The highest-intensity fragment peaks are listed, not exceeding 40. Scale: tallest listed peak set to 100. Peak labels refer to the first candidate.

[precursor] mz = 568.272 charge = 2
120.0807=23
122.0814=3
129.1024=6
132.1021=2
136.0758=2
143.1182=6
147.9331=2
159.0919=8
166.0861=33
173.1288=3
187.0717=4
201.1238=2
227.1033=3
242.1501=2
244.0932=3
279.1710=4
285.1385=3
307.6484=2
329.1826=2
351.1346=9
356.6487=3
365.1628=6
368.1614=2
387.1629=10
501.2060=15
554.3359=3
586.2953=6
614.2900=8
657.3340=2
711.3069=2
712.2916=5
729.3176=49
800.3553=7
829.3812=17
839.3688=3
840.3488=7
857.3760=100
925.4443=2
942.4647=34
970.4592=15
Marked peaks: 166.0861: y1 +F | 279.1710: y2 +L | 387.1629: b3 +RDD | 501.2060: b4 +N | 614.2900: b5 +I | 307.6484: b5++ | 729.3176: b6 +D | 365.1628: b6++ | 800.3553: b7 +A | 857.3760: b8 +G | 970.4592: b9 +L | 711.3069: b6-H2O | 712.2916: b6-NH3 | 356.6487: b6-NH3++ | 839.3688: b8-H2O | 840.3488: b8-NH3 | 586.2953: a5 | 829.3812: a8 | 942.4647: a9 | 187.0717: internal DA | 242.1501: internal AGL | 244.0932: internal DAG | 120.0807: imm F
Peptide: RDDNIDAGLF
Confidence: firm, 99%
Elemental formula: C48H74N14O18; Theoretical neutral mass: 1134.5306 Da; Intensity explained: 85%; From protein: HMG box domain-containing protein (penr-1, O16487); Specificity: one end was not made by the enzyme; Order not shown by the fragments: R1-D3

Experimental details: Sample origin: Caenorhabditis elegans. The study asks whether the disordered C-terminal domain of the synaptonemal complex protein SYP-4 carries phosphorylation sites that regulate meiotic crossovers in C. elegans. HA-tagged SYP-4 was immunoprecipitated from meiotic nuclei of synchronised young adults (three biological replicates; two trypsin-digested, one chymotrypsin-digested) and analysed for phosphosites. There are no treatment or genotype comparisons. Protease for the digest: chymotrypsin.